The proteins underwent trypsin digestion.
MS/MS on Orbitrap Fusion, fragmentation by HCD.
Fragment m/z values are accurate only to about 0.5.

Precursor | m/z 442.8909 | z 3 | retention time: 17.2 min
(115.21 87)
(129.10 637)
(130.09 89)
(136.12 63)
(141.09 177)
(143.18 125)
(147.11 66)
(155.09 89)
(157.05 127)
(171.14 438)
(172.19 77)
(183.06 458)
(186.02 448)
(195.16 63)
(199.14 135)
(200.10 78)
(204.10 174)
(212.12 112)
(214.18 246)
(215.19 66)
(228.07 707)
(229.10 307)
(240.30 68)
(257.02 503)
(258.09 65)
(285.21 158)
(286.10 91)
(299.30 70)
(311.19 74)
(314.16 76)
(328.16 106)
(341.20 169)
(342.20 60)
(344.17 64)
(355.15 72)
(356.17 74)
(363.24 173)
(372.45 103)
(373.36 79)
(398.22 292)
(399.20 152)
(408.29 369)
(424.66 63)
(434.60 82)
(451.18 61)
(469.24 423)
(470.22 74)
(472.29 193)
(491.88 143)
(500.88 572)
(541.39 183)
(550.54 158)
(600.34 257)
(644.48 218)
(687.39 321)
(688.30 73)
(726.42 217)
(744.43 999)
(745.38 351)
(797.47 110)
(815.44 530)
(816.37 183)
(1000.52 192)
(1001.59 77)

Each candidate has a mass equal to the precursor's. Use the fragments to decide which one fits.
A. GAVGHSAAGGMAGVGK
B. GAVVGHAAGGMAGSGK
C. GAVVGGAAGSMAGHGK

C, which is GAVVGGAAGSMAGHGK.

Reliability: confident
Peak identities: b2 at 129.10, y1 at 147.11, y3^2+ at 171.14, y2 at 204.10, b3 at 228.07, a4 at 299.30, y3 at 341.20, y7^2+ at 344.17, b10-18^2+ at 355.15, y4 at 398.22, y9^2+ at 408.29, y5 at 469.24, y5 M+1 at 470.22, y11^2+ at 472.29, y12-18^2+ at 491.88, y12^2+ at 500.88, y13-18^2+ at 541.39, y13^2+ at 550.54, y6 at 600.34, y7 at 687.39, y7 M+1 at 688.30, y8-18 at 726.42, y8 at 744.43, y8 M+1 at 745.38, y9 at 815.44, y9 M+1 at 816.37, y12 at 1000.52, y12 M+1 at 1001.59